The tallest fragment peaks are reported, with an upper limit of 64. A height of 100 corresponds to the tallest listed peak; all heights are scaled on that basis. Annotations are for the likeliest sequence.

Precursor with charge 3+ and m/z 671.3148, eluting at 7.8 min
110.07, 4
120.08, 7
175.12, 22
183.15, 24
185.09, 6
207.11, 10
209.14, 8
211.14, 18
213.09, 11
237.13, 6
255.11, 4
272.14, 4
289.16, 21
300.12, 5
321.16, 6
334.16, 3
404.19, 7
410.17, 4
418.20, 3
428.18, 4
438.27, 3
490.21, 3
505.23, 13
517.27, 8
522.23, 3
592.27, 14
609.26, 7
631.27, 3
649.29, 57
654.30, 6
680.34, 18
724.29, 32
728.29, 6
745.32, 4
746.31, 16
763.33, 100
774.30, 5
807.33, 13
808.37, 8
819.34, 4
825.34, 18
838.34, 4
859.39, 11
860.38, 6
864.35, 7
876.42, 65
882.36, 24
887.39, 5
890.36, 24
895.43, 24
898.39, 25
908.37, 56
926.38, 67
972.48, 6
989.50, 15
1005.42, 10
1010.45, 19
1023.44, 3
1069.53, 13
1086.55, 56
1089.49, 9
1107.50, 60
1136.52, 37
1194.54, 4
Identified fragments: y1 +R 175.12 | y3 +QD 418.20 | y4 +S 505.23 | y5 +S 592.27 | y6 +G 649.29 | y7 +N 763.33 | y8 +L 876.42 | y9 +L 989.50 | y10 +P 1086.55 | b2 +DR 272.14 | b4 +YS 522.23 | b5 +S 609.26 | b6 +D 724.29 | b7 +T 825.34 | b8 +T 926.38 | b9 +P 1023.44 | b10 +L 1136.52 | y7-H2O 745.32 | y7-NH3 746.31 | y8-NH3 859.39 | y9-NH3 972.48 | y10-NH3 1069.53 | b2-NH3 255.11 | b7-H2O 807.33 | b8-H2O 908.37 | b9-H2O 1005.42 | a8 898.39 | internal PL-CO 183.15 | internal PL 211.14 | internal PLLN 438.27
Putative peptide: DRYSSDTTPLLNGSSQDR (high)
Modifications: none
Formula: C81H130N26O34
Calculated mass: 2010.9243 Da
Precursor mass error: -0.8 ppm
Share of listed intensity explained: 67%
Cleavages seen: 14 of 17
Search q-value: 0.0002
Observed mass: 2010.923 Da
Order taken from the database: D1-R2, Y3-S4, Q16-D17

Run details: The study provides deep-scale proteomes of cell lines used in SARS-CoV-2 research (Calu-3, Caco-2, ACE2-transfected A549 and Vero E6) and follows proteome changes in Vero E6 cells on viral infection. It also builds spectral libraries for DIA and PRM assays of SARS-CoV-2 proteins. Proteins were subjected to digestion with trypsin. The spectra were recorded on Orbitrap Fusion Lumos.